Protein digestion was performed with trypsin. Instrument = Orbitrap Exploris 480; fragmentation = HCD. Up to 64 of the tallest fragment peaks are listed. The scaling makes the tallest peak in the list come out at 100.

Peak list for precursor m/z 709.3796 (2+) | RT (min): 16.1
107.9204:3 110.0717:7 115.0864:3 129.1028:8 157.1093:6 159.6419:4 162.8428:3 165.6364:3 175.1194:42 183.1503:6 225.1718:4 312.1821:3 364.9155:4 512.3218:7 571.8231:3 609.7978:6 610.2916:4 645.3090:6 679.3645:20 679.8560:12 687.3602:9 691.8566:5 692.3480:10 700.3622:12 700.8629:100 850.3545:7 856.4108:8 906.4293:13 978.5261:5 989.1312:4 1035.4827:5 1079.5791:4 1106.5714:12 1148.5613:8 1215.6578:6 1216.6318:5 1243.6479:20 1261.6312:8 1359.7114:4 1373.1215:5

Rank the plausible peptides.
RLLEYTAMQHR (high, 90%)

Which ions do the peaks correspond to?
175.1194	y1
312.1821	y2
906.4293	y7
1035.4827	y8
1148.5613	y9
1261.6312	y10
512.3218	b4
978.5261	b8
1106.5714	b9
1243.6479	b10
157.1093	y1-H2O
700.3622	precursor-H2O++
700.8629	precursor-NH3++
110.0717	imm H